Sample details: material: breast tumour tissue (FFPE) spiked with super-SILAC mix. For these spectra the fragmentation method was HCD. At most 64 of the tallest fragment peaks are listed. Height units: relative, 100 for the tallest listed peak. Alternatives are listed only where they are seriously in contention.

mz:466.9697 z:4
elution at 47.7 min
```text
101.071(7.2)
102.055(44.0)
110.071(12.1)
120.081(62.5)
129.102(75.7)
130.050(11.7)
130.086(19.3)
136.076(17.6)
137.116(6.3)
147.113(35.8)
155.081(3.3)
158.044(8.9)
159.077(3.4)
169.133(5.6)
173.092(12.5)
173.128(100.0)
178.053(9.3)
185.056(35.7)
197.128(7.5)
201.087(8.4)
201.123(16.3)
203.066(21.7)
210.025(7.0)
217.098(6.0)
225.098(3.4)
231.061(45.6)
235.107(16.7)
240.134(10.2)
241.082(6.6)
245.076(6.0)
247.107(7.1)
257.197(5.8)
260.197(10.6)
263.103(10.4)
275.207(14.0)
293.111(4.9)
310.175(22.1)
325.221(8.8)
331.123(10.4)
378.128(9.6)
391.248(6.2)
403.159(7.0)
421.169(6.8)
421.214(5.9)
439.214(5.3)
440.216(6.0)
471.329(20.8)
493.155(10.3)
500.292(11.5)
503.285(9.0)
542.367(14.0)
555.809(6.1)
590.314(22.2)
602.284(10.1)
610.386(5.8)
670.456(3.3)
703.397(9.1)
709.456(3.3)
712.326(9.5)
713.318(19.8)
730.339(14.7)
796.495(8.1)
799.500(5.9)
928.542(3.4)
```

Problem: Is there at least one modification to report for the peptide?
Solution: Modifications to report: none.

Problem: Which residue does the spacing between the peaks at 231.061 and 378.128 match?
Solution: A difference of 147.067 is observed; it matches phenylalanine (F), residue mass 147.068.

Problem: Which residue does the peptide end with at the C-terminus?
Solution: K = lysine.

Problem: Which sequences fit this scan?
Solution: DDFDDEEAEEKAPVKK 99%

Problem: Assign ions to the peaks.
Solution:
m/z 129.10: y1-H2O
m/z 120.08: Imm-F
m/z 231.06: b2
m/z 102.06: Imm-E
m/z 147.11: y1
m/z 203.07: a2
m/z 471.33: y4
m/z 130.09: y1-NH3
m/z 275.21: y2
m/z 542.37: y5
m/z 500.29: y9(2+)
m/z 493.16: b4
m/z 378.13: b3
m/z 325.22: int PVK
m/z 391.25: y7-H2O(2+)
m/z 555.81: y10-H2O(2+)
m/z 799.50: y7
m/z 257.20: y2-H2O
m/z 928.54: y8
m/z 670.46: y6

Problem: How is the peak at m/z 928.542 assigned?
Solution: m/z 928.542 is labelled y8, which refers to the last 8 residues (EEKAPVKK), charge 1+.

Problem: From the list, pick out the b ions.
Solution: b2, b3 and b4.

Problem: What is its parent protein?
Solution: Nucleophosmin (NPM1, P06748), residues 179 to 194.

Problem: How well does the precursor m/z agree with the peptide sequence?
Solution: Error +6.6 ppm vs. calculated m/z 466.9666.